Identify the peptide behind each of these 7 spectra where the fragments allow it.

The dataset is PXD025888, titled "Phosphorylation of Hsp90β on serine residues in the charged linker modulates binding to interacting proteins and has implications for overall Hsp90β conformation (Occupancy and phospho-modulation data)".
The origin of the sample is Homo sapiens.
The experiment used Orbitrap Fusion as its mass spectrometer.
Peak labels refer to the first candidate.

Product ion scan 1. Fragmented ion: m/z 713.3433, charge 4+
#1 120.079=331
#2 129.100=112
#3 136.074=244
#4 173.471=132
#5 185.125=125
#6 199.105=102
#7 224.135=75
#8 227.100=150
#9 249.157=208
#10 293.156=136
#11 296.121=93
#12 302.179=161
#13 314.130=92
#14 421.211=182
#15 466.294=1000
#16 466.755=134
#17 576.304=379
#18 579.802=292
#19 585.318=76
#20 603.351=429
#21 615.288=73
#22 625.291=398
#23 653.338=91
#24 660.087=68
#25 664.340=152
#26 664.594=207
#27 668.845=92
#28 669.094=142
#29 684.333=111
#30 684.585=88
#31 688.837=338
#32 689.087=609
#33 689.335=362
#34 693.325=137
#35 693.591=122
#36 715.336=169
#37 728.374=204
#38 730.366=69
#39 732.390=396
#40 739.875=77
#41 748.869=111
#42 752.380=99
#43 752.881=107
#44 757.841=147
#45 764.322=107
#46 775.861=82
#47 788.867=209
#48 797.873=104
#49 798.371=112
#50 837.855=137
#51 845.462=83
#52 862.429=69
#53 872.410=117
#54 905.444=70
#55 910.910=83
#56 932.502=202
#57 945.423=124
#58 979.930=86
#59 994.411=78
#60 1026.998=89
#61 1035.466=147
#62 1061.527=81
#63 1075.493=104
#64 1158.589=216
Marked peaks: 120.079 imm(F); 185.125 y1; 199.105 int. TP; 224.135 b2; 227.100 int. PE; 293.156 b3-H3PO4; 296.121 int. PES-H2O; 302.179 y5++; 314.130 int. PES; 421.211 b4-H3PO4; 466.294 y4; 466.755 y8++; 579.802 y10++; 603.351 y5; 625.291 b11-H3PO4++; 653.338 y11++; 688.837 precursor-H3PO4++++; 689.087 precursor-H3PO4++++ M+1; 689.335 precursor-H3PO4++++ M+2; 732.390 y6; 752.380 y13++; 752.881 y13++ M+1; 764.322 b13-H2O++; 797.873 b14-H3PO4++; 798.371 b14-H3PO4++ M+1; 837.855 b14-H2O++; 845.462 y7; 910.910 b16-H3PO4++; 932.502 y8; 994.411 b17-H2O++; 1061.527 y9; 1075.493 b19-H3PO4++; 1158.589 y10
Candidates, best first:
1) R[Label:13C(6)15N(4)]GS[Phospho]QPSTPR[Label:13C(6)15N(4)]LS[Phospho]PTFPESIEHPLAR[Label:13C(6)15N(4)] (prob. 65%)
2) R[Label:13C(6)15N(4)]GS[Phospho]QPST[Phospho]PR[Label:13C(6)15N(4)]LSPTFPESIEHPLAR[Label:13C(6)15N(4)] (prob. 15%)
3) R[Label:13C(6)15N(4)]GS[Phospho]QPS[Phospho]TPR[Label:13C(6)15N(4)]LSPTFPESIEHPLAR[Label:13C(6)15N(4)] (prob. 15%)
Source protein: RNA-binding E3 ubiquitin-protein ligase MEX3C (MEX3C, Q5U5Q3) | Residues: 535-558 | Taxon: Homo sapiens | Measured neutral mass: 2849.344 Da

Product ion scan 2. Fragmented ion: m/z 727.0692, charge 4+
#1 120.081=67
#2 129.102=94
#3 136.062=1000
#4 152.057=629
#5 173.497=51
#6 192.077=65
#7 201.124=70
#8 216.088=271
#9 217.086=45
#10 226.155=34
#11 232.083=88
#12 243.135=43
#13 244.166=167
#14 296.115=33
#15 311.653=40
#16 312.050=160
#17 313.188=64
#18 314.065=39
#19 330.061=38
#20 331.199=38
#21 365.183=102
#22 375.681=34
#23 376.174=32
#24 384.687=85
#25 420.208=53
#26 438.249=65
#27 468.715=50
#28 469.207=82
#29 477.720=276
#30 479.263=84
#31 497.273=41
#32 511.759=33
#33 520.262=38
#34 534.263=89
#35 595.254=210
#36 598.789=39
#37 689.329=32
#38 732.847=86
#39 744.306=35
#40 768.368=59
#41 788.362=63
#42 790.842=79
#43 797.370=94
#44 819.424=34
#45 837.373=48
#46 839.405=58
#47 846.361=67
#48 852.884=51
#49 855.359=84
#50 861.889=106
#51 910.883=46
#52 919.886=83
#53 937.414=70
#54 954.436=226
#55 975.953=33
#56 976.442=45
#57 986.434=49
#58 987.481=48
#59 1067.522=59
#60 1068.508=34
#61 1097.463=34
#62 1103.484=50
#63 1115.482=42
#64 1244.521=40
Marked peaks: 120.081 imm(F); 129.102 y1-H2O; 226.155 y2-H2O; 244.166 y2; 311.653 b6-NH3++; 313.188 y3-H3PO4; 375.681 b7-H2O++; 376.174 b7-NH3++; 384.687 b7++; 420.208 b8++; 438.249 b4; 468.715 b9-H2O++; 469.207 b9-NH3++; 477.720 b9++; 497.273 y5-H3PO4; 534.263 b10++; 595.254 y5; 598.789 b11++; 768.368 b7; 790.842 y13++; 837.373 y7; 839.405 b8; 846.361 y14-H2O++; 855.359 y14++; 910.883 y15-H2O++; 919.886 y15++; 937.414 b9-NH3; 954.436 b9; 1067.522 b10; 1068.508 b10 M+1; 1103.484 y9
Candidates, best first:
1) KTAHNSEADLEESFNEHELEPSS[Phospho]PK (prob. 80%)
2) KTAHNSEADLEESFNEHELEPS[Phospho]SPK (prob. 15%)
Source protein: PHD finger protein 6 (PHF6, Q8IWS0) | Residues: 133-157 | Taxon: Homo sapiens | Measured neutral mass: 2904.248 Da

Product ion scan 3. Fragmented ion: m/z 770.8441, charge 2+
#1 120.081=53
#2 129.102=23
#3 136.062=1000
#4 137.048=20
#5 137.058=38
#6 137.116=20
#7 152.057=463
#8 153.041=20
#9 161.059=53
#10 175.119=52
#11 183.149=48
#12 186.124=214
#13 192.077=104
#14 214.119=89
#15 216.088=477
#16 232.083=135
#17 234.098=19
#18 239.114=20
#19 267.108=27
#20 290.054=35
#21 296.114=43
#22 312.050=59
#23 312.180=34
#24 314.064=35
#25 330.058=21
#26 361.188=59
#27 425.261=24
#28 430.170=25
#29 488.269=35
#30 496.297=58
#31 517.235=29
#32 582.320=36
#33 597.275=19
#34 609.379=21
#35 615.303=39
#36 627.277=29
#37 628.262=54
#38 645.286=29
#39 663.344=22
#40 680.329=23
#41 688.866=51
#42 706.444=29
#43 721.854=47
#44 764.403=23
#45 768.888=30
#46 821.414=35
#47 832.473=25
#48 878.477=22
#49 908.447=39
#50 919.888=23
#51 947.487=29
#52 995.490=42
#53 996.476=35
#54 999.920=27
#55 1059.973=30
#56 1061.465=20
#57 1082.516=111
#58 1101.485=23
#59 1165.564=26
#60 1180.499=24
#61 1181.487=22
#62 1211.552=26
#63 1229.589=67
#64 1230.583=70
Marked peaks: 120.081 imm(F); 129.102 y1-H2O; 186.124 a2; 214.119 b2; 361.188 b3; 517.235 b5-H2O; 615.303 y12-H3PO4++; 663.344 y6-H3PO4; 721.854 precursor-H3PO4++; 764.403 y7-H3PO4; 821.414 y8-H3PO4; 908.447 y9-H3PO4; 995.490 y10-H3PO4; 996.476 b10-H2O; 1082.516 y11-H3PO4; 1180.499 y11; 1181.487 b11; 1229.589 y12-H3PO4; 1230.583 y12-H3PO4 M+1
Candidates, best first:
1) NVFSSSGTSFS[Phospho]GRK (prob. 50%)
2) NVFSSSGTS[Phospho]FSGRK (prob. 40%)
Source protein: Nuclear pore complex protein Nup153 (NUP153, P49790) | Residues: 1453-1466 | Taxon: Homo sapiens | Measured neutral mass: 1539.674 Da

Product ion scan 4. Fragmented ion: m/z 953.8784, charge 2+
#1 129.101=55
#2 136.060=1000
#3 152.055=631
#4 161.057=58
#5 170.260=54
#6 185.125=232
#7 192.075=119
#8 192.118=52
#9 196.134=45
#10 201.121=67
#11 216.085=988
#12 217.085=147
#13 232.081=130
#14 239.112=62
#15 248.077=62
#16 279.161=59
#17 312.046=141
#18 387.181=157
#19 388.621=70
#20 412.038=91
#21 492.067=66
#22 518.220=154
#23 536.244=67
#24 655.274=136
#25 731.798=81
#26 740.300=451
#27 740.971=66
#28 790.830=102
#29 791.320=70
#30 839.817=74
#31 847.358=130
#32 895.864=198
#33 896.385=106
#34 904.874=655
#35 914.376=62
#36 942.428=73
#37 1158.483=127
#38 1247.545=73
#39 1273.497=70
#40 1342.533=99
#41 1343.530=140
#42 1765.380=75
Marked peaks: 185.125 y1; 201.121 a2; 387.181 y3; 518.220 y4; 536.244 y9++; 655.274 y5; 740.300 y13-H3PO4++; 790.830 y14-H3PO4++; 791.320 y14-H3PO4++ M+1; 839.817 y14++; 847.358 y15-H3PO4++; 896.385 y15++; 904.874 precursor-H3PO4++; 942.428 y8; 1158.483 y10; 1273.497 y11; 1342.533 y12-H3PO4; 1343.530 y12-H3PO4 M+1
Candidates, best first:
1) DLTHS[Phospho]DSESSLHMSDR[Label:13C(6)15N(4)] (prob. 95%)
Calculated mass: 1905.7440 Da | Source protein: Stromal interaction molecule 1 (STIM1, Q13586) | Residues: 515-530 | Taxon: Homo sapiens | Measured neutral mass: 1905.742 Da

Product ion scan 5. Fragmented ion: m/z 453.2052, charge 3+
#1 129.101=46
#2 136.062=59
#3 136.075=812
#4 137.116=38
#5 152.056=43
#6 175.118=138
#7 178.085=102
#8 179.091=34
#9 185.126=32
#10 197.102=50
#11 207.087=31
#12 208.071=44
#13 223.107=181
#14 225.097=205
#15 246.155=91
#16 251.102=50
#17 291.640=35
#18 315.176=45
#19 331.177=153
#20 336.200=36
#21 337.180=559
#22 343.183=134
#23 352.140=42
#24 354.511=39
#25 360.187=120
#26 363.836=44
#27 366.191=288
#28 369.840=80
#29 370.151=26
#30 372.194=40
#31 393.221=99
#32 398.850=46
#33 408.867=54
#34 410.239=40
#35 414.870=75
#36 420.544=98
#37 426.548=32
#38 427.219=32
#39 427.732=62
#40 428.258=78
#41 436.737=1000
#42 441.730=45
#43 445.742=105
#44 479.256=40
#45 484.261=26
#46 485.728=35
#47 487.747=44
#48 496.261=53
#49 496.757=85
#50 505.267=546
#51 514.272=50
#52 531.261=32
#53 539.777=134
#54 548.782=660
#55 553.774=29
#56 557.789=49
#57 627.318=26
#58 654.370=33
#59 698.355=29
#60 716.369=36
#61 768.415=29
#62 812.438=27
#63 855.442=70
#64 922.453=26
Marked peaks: 136.075 imm(Y); 175.118 y1; 197.102 int. SH-CO; 207.087 int. SH-H2O; 223.107 a2; 225.097 int. SH; 246.155 y2; 251.102 b2; 315.176 y3-H3PO4; 336.200 y6-H3PO4++; 369.840 y9+++; 370.151 b3-H2O; 393.221 y7-H3PO4++; 398.850 y10+++; 420.544 precursor-H3PO4+++; 428.258 y4-H3PO4; 436.737 y8-H3PO4++; 485.728 y8++; 505.267 y9-H3PO4++; 548.782 y10-H3PO4++
Candidates, best first:
1) YSHSNSRIS[Phospho]AR (prob. 85%)
2) YSHSNS[Phospho]RISAR (prob. 15%)
Calculated mass: 1356.5936 Da | Source protein: Elongator complex protein 1 (ELP1, O95163) | Residues: 1182-1192 | Taxon: Homo sapiens | Measured neutral mass: 1356.594 Da

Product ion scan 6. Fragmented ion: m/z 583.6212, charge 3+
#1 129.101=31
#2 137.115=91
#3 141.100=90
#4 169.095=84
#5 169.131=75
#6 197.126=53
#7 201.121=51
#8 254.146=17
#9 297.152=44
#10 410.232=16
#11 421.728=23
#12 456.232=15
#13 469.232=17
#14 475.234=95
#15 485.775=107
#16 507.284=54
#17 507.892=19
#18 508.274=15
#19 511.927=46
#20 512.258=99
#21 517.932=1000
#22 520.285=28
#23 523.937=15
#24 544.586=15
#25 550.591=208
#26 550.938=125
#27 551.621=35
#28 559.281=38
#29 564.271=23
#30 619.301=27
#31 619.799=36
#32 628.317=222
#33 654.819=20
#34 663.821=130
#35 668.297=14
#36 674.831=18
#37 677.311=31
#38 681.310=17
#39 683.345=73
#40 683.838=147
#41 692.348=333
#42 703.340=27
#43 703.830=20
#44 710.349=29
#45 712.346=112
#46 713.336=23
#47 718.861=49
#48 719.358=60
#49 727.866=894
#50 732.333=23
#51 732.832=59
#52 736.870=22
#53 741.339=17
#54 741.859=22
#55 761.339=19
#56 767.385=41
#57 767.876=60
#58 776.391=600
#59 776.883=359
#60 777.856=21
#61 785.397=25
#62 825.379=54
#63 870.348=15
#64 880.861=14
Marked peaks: 129.101 y1-H2O; 141.100 int. PA-CO; 169.095 int. PA; 169.131 a2; 197.126 b2; 297.152 int. PAQ; 485.775 y7++; 520.285 y8-H3PO4++; 550.591 y13+++; 559.281 y4; 628.317 y10-H3PO4++; 677.311 y10++; 681.310 b7-H3PO4; 692.348 y11-H3PO4++; 727.866 y12-H3PO4++; 732.333 y11-H2O++; 732.832 y11-NH3++; 741.339 y11++; 776.391 y13-H3PO4++; 776.883 y13-H3PO4++ M+1; 825.379 y13++
Candidates, best first:
1) VPAQSES[Phospho]VRRPWEK (prob. 80%)
2) VPAQS[Phospho]ESVRRPWEK (prob. 15%)
Source protein: Vasodilator-stimulated phosphoprotein (VASP, P50552) | Residues: 299-312 | Taxon: Homo sapiens | Measured neutral mass: 1747.842 Da

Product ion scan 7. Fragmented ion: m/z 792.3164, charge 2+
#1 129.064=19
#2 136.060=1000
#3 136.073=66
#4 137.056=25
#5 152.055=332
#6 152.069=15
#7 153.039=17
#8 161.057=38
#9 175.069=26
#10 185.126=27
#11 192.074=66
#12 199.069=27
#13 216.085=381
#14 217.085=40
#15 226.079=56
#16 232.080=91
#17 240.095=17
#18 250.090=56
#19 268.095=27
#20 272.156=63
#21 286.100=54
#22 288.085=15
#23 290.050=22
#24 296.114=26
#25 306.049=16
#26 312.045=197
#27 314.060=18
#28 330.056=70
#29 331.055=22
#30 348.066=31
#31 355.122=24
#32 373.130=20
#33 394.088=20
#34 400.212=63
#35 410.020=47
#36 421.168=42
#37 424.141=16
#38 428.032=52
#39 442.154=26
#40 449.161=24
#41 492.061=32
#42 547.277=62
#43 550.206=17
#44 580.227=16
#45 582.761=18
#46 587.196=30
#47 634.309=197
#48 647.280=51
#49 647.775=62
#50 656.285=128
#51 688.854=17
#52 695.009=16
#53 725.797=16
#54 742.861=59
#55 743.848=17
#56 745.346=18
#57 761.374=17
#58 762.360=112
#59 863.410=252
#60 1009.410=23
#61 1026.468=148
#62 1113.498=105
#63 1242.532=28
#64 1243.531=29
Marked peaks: 136.073 imm(Y); 175.069 b2; 185.126 y1; 272.156 y2; 373.130 b4-H3PO4; 400.212 y3; 547.277 y4; 634.309 y5; 656.285 y11-H3PO4++; 745.346 y6-NH3; 762.360 y6; 863.410 y7; 1026.468 y8; 1113.498 y9; 1242.532 y10; 1243.531 y10 M+1
Candidates, best first:
1) SSS[Phospho]ESYTQSFQSR[Label:13C(6)15N(4)] (prob. 90%)
Calculated mass: 1582.6176 Da | Source protein: Phosphatidylinositol 4-kinase type 2-alpha (PI4K2A, Q9BTU6) | Residues: 460-472 | Taxon: Homo sapiens | Measured neutral mass: 1582.618 Da